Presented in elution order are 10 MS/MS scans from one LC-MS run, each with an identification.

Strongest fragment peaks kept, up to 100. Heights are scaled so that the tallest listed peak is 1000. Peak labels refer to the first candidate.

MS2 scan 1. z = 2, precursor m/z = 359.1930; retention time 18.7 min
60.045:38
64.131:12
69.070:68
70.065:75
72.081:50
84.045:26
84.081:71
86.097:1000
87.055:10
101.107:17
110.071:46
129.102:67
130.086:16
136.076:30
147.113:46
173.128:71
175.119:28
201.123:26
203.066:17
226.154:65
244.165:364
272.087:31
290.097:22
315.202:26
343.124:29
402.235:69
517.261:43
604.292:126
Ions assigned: 147.113 = y1+ | 244.165 = y2+ | 315.202 = y3+ | 402.235 = y4+ | 517.261 = y5+ | 604.292 = y6+ | 201.123 = b2+ | 129.102 = y1-H2O+ | 130.086 = y1-NH3+ | 226.154 = y2-H2O+ | 173.128 = a2+ | 203.066 = internal SD | 272.087 = internal SDS-H2O | 290.097 = internal SDS | 60.045 = imm S | 70.065 = imm P | 84.081 = imm K-NH3 | 86.097 = imm L/I | 101.107 = imm K
Assignment: ISDSAPK (prob. 99%)
Modified residues: none; Intensity explained: 88%; Neutral mass: 716.371 Da

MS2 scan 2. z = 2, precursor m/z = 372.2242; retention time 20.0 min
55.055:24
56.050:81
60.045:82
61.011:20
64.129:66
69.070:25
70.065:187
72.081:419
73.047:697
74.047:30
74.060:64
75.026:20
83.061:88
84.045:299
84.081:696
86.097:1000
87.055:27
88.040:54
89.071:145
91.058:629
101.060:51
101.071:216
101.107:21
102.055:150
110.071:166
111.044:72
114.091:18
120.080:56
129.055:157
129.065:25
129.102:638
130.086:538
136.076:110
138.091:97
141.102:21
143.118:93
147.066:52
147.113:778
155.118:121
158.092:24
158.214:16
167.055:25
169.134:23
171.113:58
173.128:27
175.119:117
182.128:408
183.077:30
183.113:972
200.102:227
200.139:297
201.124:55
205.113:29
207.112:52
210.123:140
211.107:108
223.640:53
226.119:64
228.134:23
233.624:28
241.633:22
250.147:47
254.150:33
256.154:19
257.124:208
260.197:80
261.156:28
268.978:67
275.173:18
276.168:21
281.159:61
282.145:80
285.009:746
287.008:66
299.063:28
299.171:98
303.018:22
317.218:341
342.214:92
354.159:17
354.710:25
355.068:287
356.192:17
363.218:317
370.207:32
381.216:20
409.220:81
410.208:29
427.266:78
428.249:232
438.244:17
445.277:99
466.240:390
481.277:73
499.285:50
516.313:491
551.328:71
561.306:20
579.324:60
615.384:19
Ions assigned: 147.113 = y1+ | 260.197 = y2+ | 317.218 = y3+ | 445.277 = y4+ | 516.313 = y5+ | 615.384 = y6+ | 228.134 = b2+ | 299.171 = b3+ | 129.102 = y1-H2O+ | 130.086 = y1-NH3+ | 427.266 = y4-H2O+ | 428.249 = y4-NH3+ | 499.285 = y5-NH3+ | 250.147 = y5-NH3++ | 210.123 = b2-H2O+ | 211.107 = b2-NH3+ | 281.159 = b3-H2O+ | 282.145 = b3-NH3+ | 409.220 = b4-H2O+ | 466.240 = b5-H2O+ | 579.324 = b6-H2O+ | 101.071 = a1+ | 200.139 = a2+ | 363.218 = parent-H2O++ | 257.124 = internal AQG | 356.192 = internal VAQG | 370.207 = internal AQGI | 72.081 = imm V | 84.045 = imm Q-NH3 | 84.081 = imm K-NH3 | 86.097 = imm L/I | 101.107 = imm K
Assignment: QVAQGIK (prob. 99%)
Modified residues: none; Intensity explained: 52%; Neutral mass: 742.434 Da

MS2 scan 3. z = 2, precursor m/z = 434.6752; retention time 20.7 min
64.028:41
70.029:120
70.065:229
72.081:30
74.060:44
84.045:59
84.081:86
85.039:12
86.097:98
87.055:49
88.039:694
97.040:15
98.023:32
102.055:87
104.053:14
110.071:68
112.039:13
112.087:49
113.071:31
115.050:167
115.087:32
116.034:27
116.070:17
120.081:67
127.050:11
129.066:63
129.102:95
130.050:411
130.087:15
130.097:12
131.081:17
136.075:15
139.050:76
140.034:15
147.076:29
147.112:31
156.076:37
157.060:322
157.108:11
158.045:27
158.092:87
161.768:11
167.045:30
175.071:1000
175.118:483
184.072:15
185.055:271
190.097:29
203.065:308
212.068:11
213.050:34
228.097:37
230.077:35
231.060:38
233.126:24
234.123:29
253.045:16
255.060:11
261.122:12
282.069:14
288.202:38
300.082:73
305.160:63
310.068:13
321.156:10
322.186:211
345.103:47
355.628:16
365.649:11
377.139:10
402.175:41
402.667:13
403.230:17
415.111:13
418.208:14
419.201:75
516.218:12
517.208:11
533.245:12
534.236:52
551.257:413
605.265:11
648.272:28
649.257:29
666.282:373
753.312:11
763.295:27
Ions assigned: 175.118 = y1+ | 322.186 = y2+ | 551.257 = y4+ | 666.282 = y5+ | 753.312 = y6+ | 203.065 = b2+ | 157.108 = y1-H2O+ | 158.092 = y1-NH3+ | 305.160 = y2-NH3+ | 419.201 = y3-NH3+ | 533.245 = y4-H2O+ | 648.272 = y5-H2O+ | 649.257 = y5-NH3+ | 185.055 = b2-H2O+ | 300.082 = b3-H2O+ | 415.111 = b4-H2O+ | 88.039 = a1+ | 175.071 = a2+ | 230.077 = internal DN | 231.060 = internal DD | 345.103 = internal DDN | 87.055 = imm N | 112.087 = imm R-NH3 | 120.081 = imm F
Assignment: DSDDNFR (prob. 99%)
Modified residues: none; Intensity explained: 60%; Neutral mass: 867.336 Da

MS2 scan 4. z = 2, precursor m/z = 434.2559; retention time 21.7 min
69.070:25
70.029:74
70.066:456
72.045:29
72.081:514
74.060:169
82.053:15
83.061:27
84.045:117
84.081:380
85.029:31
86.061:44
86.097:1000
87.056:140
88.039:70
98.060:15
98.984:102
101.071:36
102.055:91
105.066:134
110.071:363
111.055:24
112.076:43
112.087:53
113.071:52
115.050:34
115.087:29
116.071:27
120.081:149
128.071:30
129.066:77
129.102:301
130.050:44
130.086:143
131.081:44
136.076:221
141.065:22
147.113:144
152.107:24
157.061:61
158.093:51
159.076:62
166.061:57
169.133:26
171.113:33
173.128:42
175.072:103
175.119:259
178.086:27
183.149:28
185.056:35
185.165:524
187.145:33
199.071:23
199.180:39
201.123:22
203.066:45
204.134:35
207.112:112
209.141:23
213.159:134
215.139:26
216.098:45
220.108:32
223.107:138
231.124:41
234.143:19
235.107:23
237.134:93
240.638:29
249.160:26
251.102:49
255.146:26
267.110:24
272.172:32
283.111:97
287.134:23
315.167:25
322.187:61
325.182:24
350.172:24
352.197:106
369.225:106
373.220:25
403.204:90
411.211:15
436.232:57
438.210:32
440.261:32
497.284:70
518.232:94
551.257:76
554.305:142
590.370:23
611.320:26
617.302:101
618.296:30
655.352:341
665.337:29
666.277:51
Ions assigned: 175.119 = y1+ | 272.172 = y2+ | 369.225 = y3+ | 440.261 = y4+ | 497.284 = y5+ | 554.305 = y6+ | 655.352 = y7+ | 213.159 = b2+ | 158.093 = y1-NH3+ | 255.146 = y2-NH3+ | 352.197 = y3-NH3+ | 185.165 = a2+ | 87.056 = internal GG-CO | 101.071 = internal GA-CO | 115.050 = internal GG | 129.066 = internal GA | 131.081 = internal TG-CO | 141.065 = internal TG-H2O | 159.076 = internal TG | 187.145 = internal IT-CO | 215.139 = internal IT | 216.098 = internal TGG | 287.134 = internal TGGA | 70.066 = imm P | 72.081 = imm V | 74.060 = imm T | 86.097 = imm L/I | 112.087 = imm R-NH3
Assignment: VITGGAPPR (prob. 99%)
Modified residues: none; Intensity explained: 49%; Neutral mass: 866.497 Da

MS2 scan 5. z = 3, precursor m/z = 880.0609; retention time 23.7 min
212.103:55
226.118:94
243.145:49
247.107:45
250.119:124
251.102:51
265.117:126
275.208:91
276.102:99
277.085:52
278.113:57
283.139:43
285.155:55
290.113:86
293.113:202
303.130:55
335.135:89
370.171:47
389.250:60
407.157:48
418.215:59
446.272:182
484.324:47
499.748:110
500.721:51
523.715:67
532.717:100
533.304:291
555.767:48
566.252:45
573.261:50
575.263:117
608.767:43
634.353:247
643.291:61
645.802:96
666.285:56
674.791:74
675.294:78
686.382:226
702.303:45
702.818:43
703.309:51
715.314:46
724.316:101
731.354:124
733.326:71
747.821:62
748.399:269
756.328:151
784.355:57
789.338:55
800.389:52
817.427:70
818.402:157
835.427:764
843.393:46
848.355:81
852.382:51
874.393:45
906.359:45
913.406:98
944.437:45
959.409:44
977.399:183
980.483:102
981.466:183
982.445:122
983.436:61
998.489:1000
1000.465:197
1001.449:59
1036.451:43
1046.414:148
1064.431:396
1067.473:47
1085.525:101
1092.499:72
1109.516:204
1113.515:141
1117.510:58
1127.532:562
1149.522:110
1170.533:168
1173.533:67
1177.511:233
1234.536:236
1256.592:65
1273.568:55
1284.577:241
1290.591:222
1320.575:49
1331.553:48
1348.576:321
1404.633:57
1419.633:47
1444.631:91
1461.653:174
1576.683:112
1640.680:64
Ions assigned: 275.208 = y2+ | 389.250 = y3+ | 446.272 = y4+ | 533.304 = y5+ | 634.353 = y6+ | 748.399 = y7+ | 835.427 = y8+ | 418.215 = y8++ | 998.489 = y9+ | 499.748 = y9++ | 1127.532 = y10+ | 1290.591 = y11+ | 645.802 = y11++ | 1404.633 = y12+ | 702.818 = y12++ | 1461.653 = y13+ | 1117.510 = y20++ | 276.102 = b3+ | 733.326 = b7+ | 848.355 = b8+ | 977.399 = b9+ | 1064.431 = b10+ | 532.717 = b10++ | 1177.511 = b11+ | 1234.536 = b12+ | 1348.576 = b13+ | 674.791 = b13++ | 756.328 = b14++ | 1640.680 = b15+ | 817.427 = y8-H2O+ | 818.402 = y8-NH3+ | 980.483 = y9-H2O+ | 981.466 = y9-NH3+ | 1109.516 = y10-H2O+ | 1273.568 = y11-NH3+ | 1444.631 = y13-NH3+ | 1173.533 = y21-NH3++ | 212.103 = b3-CH4SO+ | 715.314 = b7-H2O+ | 784.355 = b8-CH4SO+ | 913.406 = b9-CH4SO+ | 1046.414 = b10-H2O+ | 523.715 = b10-H2O++ | 1113.515 = b11-CH4SO+ | 1170.533 = b12-CH4SO+ | 608.767 = b12-H2O++ | 1284.577 = b13-CH4SO+ | 1331.553 = b13-NH3+ | 666.285 = b13-NH3++ | 747.821 = b14-NH3++ | 1576.683 = b15-CH4SO+ | 1149.522 = a11+ | 874.393 = parent-NH3+++ | 243.145 = internal NK | 250.119 = internal NY-CO | 251.102 = internal YS | 265.117 = internal YE-CO | 277.085 = internal M[+15.9949]E | 278.113 = internal NY | 285.155 = internal LGN | 293.113 = internal YE | 303.130 = internal SNT | 335.135 = internal GNY | 407.157 = internal NYE | 675.294 = b13++ 13C
Assignment: AGM[+15.9949]ETARDESLGNYEYSNTSGNKK (prob. 99%)
Modified residues: oxidation on M3; Intensity explained: 80%; Neutral mass: 2637.161 Da

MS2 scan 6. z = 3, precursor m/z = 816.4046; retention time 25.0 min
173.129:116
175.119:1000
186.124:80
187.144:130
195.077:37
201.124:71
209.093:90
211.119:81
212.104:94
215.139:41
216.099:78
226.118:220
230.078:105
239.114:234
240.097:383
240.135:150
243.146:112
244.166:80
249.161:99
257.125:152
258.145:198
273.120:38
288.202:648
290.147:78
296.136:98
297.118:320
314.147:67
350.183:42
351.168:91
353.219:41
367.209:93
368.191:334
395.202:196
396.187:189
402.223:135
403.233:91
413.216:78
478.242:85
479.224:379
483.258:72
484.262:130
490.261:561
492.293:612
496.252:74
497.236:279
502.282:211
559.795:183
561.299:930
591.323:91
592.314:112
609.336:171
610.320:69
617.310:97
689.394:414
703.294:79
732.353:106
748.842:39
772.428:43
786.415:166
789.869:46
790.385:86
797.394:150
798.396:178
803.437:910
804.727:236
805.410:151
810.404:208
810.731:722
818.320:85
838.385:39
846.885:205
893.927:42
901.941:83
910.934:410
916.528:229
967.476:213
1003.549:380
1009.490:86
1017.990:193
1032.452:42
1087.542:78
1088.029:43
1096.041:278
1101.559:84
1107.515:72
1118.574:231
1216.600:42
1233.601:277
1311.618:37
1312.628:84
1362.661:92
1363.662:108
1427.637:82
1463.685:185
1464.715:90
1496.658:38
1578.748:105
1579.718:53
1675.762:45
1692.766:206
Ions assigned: 175.119 = y1+ | 290.147 = y2+ | 403.233 = y3+ | 490.261 = y4+ | 561.299 = y5+ | 689.394 = y6+ | 803.437 = y7+ | 402.223 = y7++ | 916.528 = y8+ | 1003.549 = y9+ | 502.282 = y9++ | 1118.574 = y10+ | 559.795 = y10++ | 1233.601 = y11+ | 617.310 = y11++ | 1362.661 = y12+ | 1463.685 = y13+ | 732.353 = y13++ | 1578.748 = y14+ | 789.869 = y14++ | 1692.766 = y15+ | 846.885 = y15++ | 910.934 = y16++ | 967.476 = y17++ | 1017.990 = y18++ | 1096.041 = y20++ | 257.125 = b2+ | 314.147 = b3+ | 413.216 = b4+ | 273.120 = y2-NH3+ | 786.415 = y7-NH3+ | 1101.559 = y10-NH3+ | 1216.600 = y11-NH3+ | 1675.762 = y15-NH3+ | 838.385 = y15-NH3++ | 901.941 = y16-H2O++ | 1009.490 = y18-NH3++ | 1087.542 = y20-NH3++ | 239.114 = b2-H2O+ | 240.097 = b2-NH3+ | 296.136 = b3-H2O+ | 297.118 = b3-NH3+ | 395.202 = b4-H2O+ | 396.187 = b4-NH3+ | 496.252 = b5-H2O+ | 497.236 = b5-NH3+ | 609.336 = b6-H2O+ | 610.320 = b6-NH3+ | 1311.618 = b12-H2O+ | 1427.637 = b13-NH3+ | 810.404 = parent-H2O+++ | 810.731 = parent-NH3+++ | 173.129 = internal VT-CO | 187.144 = internal TI-CO | 201.124 = internal VT | 215.139 = internal TI | 230.078 = internal ND | 240.135 = internal GVT-H2O | 243.146 = internal KN | 258.145 = internal GVT | 1363.662 = y12+ 13C
Assignment: QQGVTIKNDTEDDSINKASIDR (prob. 99%)
Modified residues: none; Intensity explained: 72%; Neutral mass: 2446.192 Da

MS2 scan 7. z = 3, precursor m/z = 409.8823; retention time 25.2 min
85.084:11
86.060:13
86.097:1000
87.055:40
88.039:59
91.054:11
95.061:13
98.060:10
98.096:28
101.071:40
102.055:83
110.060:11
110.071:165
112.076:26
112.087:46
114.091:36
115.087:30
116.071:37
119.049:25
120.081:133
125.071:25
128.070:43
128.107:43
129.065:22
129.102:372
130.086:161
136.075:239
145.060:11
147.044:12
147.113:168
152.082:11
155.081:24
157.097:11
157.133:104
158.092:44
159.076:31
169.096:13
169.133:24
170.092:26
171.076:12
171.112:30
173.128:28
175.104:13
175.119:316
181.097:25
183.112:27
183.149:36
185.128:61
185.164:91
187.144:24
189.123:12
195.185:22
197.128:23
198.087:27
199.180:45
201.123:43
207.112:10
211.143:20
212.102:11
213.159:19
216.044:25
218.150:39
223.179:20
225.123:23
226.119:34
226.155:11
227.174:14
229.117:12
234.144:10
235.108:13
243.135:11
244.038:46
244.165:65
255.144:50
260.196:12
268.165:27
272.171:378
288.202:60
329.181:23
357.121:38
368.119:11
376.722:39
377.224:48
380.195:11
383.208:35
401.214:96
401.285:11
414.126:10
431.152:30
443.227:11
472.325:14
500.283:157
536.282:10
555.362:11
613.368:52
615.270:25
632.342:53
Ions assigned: 175.119 = y1+ | 272.171 = y2+ | 401.214 = y3+ | 500.283 = y4+ | 613.368 = y5+ | 185.128 = b2+ | 329.181 = b4+ | 443.227 = b5+ | 615.270 = b7+ | 158.092 = y1-NH3+ | 255.144 = y2-NH3+ | 383.208 = y3-H2O+ | 157.133 = a2+ | 244.165 = a3+ | 145.060 = internal SG | 159.076 = internal AS | 185.164 = internal LV-CO | 201.123 = internal DL-CO | 213.159 = internal LV | 229.117 = internal DL | 86.097 = imm L/I | 87.055 = imm N | 88.039 = imm D | 102.055 = imm E | 112.087 = imm R-NH3
Assignment: IASGNGDLVEPR (prob. 99%)
Modified residues: none; Intensity explained: 51%; Neutral mass: 1226.625 Da

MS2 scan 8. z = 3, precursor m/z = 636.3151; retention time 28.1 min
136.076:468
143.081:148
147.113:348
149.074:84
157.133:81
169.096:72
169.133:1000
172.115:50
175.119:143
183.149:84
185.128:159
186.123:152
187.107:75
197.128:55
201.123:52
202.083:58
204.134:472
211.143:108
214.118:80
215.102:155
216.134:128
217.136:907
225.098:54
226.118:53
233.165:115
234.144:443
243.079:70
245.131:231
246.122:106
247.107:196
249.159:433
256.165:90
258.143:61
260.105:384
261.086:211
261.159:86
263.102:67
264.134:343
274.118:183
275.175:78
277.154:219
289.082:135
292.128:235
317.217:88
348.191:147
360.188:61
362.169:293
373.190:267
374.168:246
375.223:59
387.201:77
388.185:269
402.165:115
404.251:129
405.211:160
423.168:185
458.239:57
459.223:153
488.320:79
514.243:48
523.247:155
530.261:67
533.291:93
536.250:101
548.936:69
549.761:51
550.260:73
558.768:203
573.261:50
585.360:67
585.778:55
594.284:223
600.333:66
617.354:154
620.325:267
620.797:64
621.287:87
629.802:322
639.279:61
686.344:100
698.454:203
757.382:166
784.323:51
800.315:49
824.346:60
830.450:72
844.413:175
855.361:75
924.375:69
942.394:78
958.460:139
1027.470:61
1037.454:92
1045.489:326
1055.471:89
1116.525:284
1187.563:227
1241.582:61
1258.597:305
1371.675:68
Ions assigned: 147.113 = y1+ | 204.134 = y2+ | 317.217 = y3+ | 404.251 = y4+ | 533.291 = y5+ | 620.325 = y6+ | 757.382 = y7+ | 844.413 = y8+ | 958.460 = y9+ | 1045.489 = y10+ | 523.247 = y10++ | 1116.525 = y11+ | 558.768 = y11++ | 1187.563 = y12+ | 594.284 = y12++ | 1258.597 = y13+ | 629.802 = y13++ | 1371.675 = y14+ | 686.344 = y14++ | 245.131 = b2+ | 373.190 = b3+ | 536.250 = b4+ | 186.123 = y2-H2O+ | 187.107 = y2-NH3+ | 258.143 = y5-H2O++ | 1027.470 = y10-H2O+ | 514.243 = y10-H2O++ | 549.761 = y11-H2O++ | 1241.582 = y13-NH3+ | 620.797 = y13-H2O++ | 621.287 = y13-NH3++ | 217.136 = a2+ | 143.081 = internal AA | 157.133 = internal IA-CO | 185.128 = internal IA | 201.123 = internal SI | 202.083 = internal SN | 214.118 = internal AAA | 225.098 = internal SH | 249.159 = internal YI-CO | 256.165 = internal IAA | 260.105 = internal MQ | 264.134 = internal QY-CO | 277.154 = internal YI | 292.128 = internal QY | 348.191 = internal YIA | 405.211 = internal QYI | 423.168 = internal MQY | 136.076 = imm Y
Assignment: IMQYIAAASNSHSESIGK (prob. 99%)
Modified residues: none; Intensity explained: 59%; Neutral mass: 1905.923 Da

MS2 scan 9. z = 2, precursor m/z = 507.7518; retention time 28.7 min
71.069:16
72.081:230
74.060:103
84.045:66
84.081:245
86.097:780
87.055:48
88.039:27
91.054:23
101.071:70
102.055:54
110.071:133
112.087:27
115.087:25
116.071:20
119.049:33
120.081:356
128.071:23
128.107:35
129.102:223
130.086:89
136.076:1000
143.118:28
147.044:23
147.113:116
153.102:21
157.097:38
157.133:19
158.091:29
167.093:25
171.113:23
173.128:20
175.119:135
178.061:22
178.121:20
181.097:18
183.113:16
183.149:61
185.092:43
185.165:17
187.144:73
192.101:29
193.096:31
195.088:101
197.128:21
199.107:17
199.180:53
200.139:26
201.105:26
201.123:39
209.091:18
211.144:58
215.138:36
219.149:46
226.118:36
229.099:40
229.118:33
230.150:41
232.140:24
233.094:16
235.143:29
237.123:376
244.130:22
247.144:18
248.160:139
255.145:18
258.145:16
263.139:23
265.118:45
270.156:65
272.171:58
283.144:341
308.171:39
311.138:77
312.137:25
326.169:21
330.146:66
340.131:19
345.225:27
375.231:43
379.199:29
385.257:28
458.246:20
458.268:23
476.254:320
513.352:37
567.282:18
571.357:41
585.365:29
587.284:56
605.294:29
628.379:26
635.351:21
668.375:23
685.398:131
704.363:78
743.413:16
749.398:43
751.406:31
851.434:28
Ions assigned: 147.113 = y1+ | 248.160 = y2+ | 379.199 = y3+ | 476.254 = y4+ | 605.294 = y5+ | 704.363 = y6+ | 851.434 = y7+ | 311.138 = b2+ | 129.102 = y1-H2O+ | 130.086 = y1-NH3+ | 230.150 = y2-H2O+ | 458.246 = y4-H2O+ | 587.284 = y5-H2O+ | 283.144 = a2+ | 312.137 = internal PMT-H2O | 326.169 = internal VEP | 330.146 = internal PMT | 72.081 = imm V | 74.060 = imm T | 84.045 = imm E-H2O | 84.081 = imm K-NH3 | 102.055 = imm E | 120.081 = imm F | 136.076 = imm Y
Assignment: YFVEPMTK (prob. 99%)
Modified residues: none; Intensity explained: 50%; Neutral mass: 1013.489 Da

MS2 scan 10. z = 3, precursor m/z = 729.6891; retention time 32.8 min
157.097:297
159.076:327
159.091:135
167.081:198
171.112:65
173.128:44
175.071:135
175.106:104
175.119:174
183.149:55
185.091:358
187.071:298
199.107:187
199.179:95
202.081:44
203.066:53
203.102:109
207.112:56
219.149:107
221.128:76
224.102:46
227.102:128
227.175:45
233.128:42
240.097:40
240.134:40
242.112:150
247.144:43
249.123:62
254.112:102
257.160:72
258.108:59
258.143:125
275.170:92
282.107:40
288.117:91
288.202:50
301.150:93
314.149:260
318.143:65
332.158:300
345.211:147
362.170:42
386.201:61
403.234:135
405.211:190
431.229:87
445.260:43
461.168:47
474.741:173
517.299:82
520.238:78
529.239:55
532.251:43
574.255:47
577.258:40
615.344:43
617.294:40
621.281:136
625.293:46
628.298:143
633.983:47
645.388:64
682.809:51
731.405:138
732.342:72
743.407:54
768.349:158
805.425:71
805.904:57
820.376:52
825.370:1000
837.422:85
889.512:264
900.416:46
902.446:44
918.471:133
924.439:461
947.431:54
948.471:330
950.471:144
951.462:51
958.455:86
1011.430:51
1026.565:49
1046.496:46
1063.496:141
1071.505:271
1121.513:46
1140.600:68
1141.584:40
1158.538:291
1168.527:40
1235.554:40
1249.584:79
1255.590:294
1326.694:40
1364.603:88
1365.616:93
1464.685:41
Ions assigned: 275.170 = y2+ | 517.299 = y4+ | 645.388 = y5+ | 889.512 = y7+ | 445.260 = y7++ | 1026.565 = y8+ | 1140.600 = y9+ | 1326.694 = y10+ | 837.422 = y13++ | 950.471 = y15++ | 633.983 = y15+++ | 187.071 = b2+ | 288.117 = b3+ | 257.160 = y2-H2O+ | 258.143 = y2-NH3+ | 386.201 = y3-H2O+ | 805.425 = y13-CH4SO++ | 918.471 = y15-CH4SO++ | 159.076 = a2+ | 159.091 = imm W
Assignment: DATPESM[+15.9949]LWNHPFKLEQK (prob. 99%)
Modified residues: oxidation on M7; Intensity explained: 20%; Neutral mass: 2186.045 Da

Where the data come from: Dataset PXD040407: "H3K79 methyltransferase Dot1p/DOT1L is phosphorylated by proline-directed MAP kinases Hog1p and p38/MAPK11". Source species: Saccharomyces cerevisiae. Proteolysis was carried out with trypsin. The spectra were recorded on Q Exactive HF.